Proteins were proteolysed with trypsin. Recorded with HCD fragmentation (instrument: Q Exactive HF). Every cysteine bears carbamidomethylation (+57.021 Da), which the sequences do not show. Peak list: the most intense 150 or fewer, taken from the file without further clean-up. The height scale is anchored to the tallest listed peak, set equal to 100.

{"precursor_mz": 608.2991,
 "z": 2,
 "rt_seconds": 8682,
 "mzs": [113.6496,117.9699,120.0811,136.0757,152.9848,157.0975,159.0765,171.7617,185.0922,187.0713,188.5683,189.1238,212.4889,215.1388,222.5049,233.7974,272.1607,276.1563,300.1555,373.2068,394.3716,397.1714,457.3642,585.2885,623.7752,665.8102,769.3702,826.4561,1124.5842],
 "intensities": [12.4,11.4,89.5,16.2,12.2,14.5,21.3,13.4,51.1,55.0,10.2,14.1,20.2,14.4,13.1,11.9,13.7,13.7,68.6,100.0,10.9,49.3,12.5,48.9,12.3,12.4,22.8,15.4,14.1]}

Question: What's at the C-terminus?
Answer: Leucine or isoleucine, L/I.

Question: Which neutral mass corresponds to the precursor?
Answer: A neutral mass of 1214.584 Da follows from (m/z − 1.00728) × 2.

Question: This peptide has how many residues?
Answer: 12 amino acid residues.

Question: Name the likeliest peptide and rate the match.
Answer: GELFPSPDPSGL, probability 0.99

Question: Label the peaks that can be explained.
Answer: 120.0811 F immonium, 157.0975 internal PS-CO, 159.0765 a2, 185.0922 internal PS, 187.0713 b2, 189.1238 y2, 272.1607 a3, 276.1563 y3, 300.1555 b3, 373.2068 y4, 397.1714 internal PSPD, 585.2885 y6, 769.3702 y8